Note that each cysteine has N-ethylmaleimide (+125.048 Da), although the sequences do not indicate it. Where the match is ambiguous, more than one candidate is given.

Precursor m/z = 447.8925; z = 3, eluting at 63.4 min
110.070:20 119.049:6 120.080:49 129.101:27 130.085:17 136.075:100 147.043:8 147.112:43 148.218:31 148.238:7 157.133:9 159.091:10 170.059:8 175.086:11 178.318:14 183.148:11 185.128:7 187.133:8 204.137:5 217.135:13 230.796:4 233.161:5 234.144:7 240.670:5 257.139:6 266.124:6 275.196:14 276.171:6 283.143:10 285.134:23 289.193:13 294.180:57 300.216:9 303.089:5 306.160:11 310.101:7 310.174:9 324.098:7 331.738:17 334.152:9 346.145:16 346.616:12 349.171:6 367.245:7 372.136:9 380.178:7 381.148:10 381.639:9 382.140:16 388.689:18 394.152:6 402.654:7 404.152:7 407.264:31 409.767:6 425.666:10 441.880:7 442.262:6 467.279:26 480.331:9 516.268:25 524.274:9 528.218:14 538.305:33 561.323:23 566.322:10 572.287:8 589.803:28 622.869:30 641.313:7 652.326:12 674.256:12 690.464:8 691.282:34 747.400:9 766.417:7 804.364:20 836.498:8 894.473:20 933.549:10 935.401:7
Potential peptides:
- YFHQDLMIFK	99%
Chemical formula: C65H92N14O15S | Error: -2.3 ppm | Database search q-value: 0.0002 | Measured neutral mass: 1340.656 Da | Stretches of unproven order: none
Peaks accounted for: 110.070 immonium H, 120.080 immonium F, 129.101 y1-18, 130.085 y1-17, 136.075 immonium Y, 147.112 y1, 204.137 y3(2+), 257.139 int. FH-28, 266.124 int. HQ, 276.171 y2-18, 283.143 a2, 285.134 int. FH, 294.180 y2, 346.145 b5(2+), 381.148 int. HQD, 407.264 y3, 516.268 y8(2+), 528.218 int. FHQD, 538.305 y4, 589.803 y9(2+), 674.256 b5-17, 691.282 b5, 766.417 y6, 804.364 b6, 894.473 y7, 935.401 b7

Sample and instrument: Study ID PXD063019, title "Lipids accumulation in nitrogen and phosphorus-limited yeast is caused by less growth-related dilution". Species in the dataset: Yarrowia lipolytica and Rhodotorula toruloides. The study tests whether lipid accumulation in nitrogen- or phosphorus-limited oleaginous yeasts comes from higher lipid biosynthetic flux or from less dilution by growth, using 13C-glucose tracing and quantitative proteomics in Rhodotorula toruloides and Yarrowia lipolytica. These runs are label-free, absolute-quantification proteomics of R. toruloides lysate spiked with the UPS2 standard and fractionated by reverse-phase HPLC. The sample: strain: IFO0880; material: cells; method: label-free data-dependent acquisition, Orbitrap Fusion Lumos. The digestion used trypsin. Fragment ions were generated by HCD.